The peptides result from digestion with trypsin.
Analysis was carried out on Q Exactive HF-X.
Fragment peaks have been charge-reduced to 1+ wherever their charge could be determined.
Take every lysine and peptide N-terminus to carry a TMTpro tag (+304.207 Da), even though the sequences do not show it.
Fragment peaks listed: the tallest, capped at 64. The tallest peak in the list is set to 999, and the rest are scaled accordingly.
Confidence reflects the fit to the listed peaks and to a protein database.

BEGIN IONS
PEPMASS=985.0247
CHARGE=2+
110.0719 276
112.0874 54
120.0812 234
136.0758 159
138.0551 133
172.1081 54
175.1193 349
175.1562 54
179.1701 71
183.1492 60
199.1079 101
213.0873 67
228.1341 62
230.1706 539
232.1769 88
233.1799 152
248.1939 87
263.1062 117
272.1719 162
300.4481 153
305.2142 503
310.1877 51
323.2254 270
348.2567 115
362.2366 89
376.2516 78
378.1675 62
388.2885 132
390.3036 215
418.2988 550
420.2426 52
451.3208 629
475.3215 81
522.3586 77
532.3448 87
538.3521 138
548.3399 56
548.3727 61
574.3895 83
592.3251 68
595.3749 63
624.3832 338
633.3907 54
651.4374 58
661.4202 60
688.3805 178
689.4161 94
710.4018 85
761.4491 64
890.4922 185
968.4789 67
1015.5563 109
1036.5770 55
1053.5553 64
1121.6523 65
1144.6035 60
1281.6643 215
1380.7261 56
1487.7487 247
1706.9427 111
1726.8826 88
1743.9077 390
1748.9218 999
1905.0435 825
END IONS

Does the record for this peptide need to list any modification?
Yes, it has oxidation on P13.

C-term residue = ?
Methionine, written M.

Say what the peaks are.
418.2988 = b1+, 305.2142 = tag ion, 390.3036 = a1+, 1281.6643 = b8+, 890.4922 = b5+, 688.3805 = y6+, 136.0758 = imm(Y), 263.1062 = y2+, 1706.9427 = b12+, 532.3448 = b2+, 761.4491 = b4+, 1053.5553 = b6+, 1380.7261 = b9+, 633.3907 = b3+, 112.0874 = imm(R-NH3)

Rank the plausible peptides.
INTQEYLDVLGRP(+15.99)M, 0.95

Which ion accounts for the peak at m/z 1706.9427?
You are looking at b12+ at m/z 1706.9427, which corresponds to the first 12 residues (INTQEYLDVLGR), charge 1+.

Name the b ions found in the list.
b1, b2, b3, b4, b5, b6, b8, b9 and b12.

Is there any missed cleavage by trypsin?
No.

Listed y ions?
y2 and y6.